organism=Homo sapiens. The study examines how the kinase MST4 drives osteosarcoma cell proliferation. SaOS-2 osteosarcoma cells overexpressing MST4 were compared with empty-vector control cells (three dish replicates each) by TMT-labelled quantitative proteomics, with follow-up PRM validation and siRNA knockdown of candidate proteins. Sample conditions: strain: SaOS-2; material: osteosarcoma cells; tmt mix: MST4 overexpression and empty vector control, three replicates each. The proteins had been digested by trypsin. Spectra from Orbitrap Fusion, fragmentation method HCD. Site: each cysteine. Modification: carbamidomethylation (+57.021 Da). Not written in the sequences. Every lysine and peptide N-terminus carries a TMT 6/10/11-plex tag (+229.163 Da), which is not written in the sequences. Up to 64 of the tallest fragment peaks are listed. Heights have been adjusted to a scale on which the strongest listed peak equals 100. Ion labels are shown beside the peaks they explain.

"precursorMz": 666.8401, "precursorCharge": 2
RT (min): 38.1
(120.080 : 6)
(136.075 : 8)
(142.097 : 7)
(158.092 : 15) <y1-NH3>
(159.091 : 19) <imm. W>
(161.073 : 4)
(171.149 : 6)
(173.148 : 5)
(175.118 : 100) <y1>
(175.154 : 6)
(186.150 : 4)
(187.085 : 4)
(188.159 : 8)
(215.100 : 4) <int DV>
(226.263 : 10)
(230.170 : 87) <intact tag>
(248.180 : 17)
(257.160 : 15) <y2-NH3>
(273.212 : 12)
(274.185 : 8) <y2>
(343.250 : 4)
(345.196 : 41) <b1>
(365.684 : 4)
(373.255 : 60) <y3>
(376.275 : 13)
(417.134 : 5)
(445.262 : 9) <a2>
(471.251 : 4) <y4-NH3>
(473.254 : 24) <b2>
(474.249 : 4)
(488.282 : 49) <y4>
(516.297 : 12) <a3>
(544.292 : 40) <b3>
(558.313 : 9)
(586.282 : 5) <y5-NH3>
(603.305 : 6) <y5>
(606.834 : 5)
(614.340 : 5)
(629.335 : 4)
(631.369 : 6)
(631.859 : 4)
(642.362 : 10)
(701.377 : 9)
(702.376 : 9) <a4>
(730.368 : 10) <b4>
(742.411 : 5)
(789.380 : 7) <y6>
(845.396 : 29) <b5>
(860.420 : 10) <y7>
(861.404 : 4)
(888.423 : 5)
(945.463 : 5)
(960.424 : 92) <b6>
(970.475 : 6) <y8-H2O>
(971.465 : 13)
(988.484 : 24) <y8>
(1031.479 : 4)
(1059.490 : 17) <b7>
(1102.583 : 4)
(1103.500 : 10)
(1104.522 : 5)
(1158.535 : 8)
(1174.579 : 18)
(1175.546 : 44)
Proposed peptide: DQAWDDVVR (secure, 99%)
PTMs: only the fixed ones
Formula: C55[13C]4H90N15[15N]O19
Theoretical neutral mass: 1331.6673 Da
Intensity explained: 70%
Backbone bonds with an ion: 8 of 8
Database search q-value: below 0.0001
Protein match: U3 small nucleolar ribonucleoprotein protein MPP10 (MPHOSPH10, O00566)
Protein's organism: Homo sapiens